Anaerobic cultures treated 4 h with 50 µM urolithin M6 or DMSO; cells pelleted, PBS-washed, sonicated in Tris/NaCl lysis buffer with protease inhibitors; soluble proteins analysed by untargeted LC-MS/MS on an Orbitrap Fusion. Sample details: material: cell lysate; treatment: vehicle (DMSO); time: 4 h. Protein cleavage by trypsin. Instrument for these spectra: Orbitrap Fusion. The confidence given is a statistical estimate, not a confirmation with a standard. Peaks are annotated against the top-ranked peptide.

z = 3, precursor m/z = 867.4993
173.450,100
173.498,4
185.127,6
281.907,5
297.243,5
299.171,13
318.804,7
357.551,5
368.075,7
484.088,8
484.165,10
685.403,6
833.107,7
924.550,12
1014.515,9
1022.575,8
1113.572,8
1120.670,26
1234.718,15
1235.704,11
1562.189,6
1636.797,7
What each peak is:
924.550 → y7
1120.670 → y9 +PV
1234.718 → y10 +N
185.127 → b2 +AL
299.171 → b3 +N
Call: ALNIGATAVGTAINVNPVYLFQIIK (confidence 60%) / something unlisted (confidence 40%)
Observed mass: 2599.476 Da